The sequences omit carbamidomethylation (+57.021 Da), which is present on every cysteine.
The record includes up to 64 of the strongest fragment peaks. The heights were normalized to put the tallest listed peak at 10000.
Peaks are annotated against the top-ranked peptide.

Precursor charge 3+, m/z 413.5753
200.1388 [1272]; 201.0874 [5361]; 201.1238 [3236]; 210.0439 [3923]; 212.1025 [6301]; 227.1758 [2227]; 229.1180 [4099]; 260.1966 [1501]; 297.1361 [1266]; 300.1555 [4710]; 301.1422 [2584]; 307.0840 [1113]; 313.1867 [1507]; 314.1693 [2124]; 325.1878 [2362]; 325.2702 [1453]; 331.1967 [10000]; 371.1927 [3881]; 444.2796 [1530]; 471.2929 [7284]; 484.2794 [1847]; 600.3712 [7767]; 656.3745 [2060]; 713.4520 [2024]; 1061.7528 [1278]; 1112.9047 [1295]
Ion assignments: 260.20 [y(2) +IK]; 471.29 [y(4) +PN]; 656.37 [y(6) +AN]; 300.16 [b(3) +AVE]; 371.19 [b(4) +A]; 484.28 [b(5) +L]; 314.17 [EAL internal]; 325.19 [PNI internal]
Suggested sequence: AVEALVANPNIK (98%)
Monoisotopic mass: 1237.7030 Da; Backbone bonds with an ion: 6 of 11; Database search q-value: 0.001; Source protein: Elongation factor Tu (tuf, B1XI63); Protein positions: 178-189

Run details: Organisms in this study: Synechococcus sp. and Picosynechococcus sp. PCC 7002. Conditions of this sample: strain: PCC 7002; material: cells; medium: A+ medium, 37 °C, continuous light; treatment: biotin-phenol 2.5 mM 30 min then H2O2 10 mM 1 min (APEX2 labelling); extract: streptavidin enrichment of biotinylated proteins, on-bead trypsin digest. The protease used was trypsin. Measured on Q Exactive HF-X. The peak lists were processed by MaxQuant, which moves fragments of known charge to their 1+ m/z.